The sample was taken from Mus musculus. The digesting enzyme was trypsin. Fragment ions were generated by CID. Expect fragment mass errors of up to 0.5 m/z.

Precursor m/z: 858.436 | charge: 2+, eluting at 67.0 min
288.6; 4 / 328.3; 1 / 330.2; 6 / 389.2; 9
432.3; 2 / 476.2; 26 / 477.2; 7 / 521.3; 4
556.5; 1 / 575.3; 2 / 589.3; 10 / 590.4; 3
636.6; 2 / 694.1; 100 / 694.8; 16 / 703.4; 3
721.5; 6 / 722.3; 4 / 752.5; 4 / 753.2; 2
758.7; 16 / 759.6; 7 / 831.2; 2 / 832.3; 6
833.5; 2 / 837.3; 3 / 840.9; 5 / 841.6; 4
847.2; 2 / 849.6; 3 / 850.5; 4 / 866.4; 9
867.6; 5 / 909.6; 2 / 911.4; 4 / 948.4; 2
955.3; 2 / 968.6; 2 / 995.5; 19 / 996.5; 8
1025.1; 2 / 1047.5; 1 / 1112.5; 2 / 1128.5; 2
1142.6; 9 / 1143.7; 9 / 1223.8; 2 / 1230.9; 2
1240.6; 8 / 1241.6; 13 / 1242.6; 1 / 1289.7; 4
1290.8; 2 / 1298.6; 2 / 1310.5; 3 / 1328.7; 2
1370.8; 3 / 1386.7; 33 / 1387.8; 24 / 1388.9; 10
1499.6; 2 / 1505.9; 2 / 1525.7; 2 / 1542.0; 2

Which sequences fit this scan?
SLEPFFENYLSTLR [firm]

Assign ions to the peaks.
b3 330.2; y3 389.2; y4 476.2; y4 13C 477.2; y5 589.3; y5 13C 590.4; y11^2 694.1; b6-H2O 703.4; b6 721.5; y6 752.5; y12^2 758.7; b7-H2O 832.3; b7 850.5; y7 866.4; y7 13C 867.6; y8 995.5; y8 13C 996.5; y9 1142.6; b10 1240.6; y10 1289.7; y10 13C 1290.8; y11 1386.7; y11 13C 1387.8

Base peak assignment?
m/z 694.1 = y11^2; the last 11 residues (PFFENYLSTLR), charge 2+.

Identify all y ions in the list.
y3, y4, y5, y6, y7, y8, y9, y10, y11 and y12.

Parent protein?
Keratin, type II cytoskeletal 79 (Krt79, Q8VED5), residues 186 to 199.

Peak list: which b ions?
b3, b6, b7 and b10.